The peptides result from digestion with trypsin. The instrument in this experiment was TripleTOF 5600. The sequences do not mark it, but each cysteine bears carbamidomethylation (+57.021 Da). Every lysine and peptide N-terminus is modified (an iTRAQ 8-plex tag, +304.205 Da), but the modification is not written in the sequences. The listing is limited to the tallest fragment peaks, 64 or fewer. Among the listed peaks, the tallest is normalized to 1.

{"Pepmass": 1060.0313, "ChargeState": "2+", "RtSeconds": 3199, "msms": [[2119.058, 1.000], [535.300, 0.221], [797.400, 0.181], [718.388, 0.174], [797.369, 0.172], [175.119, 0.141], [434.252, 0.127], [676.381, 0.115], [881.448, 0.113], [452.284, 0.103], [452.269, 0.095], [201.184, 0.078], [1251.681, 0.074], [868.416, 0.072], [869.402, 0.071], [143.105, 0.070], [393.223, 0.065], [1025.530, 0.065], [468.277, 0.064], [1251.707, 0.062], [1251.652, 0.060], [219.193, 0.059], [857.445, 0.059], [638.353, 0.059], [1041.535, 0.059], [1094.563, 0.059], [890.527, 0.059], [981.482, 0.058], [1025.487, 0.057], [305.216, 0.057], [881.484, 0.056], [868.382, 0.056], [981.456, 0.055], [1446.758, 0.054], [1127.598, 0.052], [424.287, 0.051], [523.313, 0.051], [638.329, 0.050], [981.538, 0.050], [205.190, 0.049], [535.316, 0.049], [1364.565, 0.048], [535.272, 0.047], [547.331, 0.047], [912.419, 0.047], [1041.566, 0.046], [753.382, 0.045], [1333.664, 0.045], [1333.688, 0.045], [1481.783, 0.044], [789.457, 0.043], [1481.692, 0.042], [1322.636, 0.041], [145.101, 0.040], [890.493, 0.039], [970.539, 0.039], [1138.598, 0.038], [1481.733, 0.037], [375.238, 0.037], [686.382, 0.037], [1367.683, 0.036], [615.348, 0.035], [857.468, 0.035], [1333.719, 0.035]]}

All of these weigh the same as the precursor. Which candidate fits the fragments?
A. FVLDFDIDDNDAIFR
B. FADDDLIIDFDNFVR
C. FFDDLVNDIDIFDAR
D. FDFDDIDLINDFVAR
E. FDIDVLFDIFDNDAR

The answer is B.

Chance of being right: 0.99
Peak labels:
175.119 → y1
305.216 → intact tag
424.287 → a1
452.284 → b1
523.313 → b2
535.300 → y4
638.353 → b3
753.382 → b4
797.400 → y6
868.382 → b5
912.419 → y7
981.482 → b6
1025.487 → y8
1094.563 → b7
1138.598 → y9
1251.681 → y10
1481.733 → y12
2119.058 → prec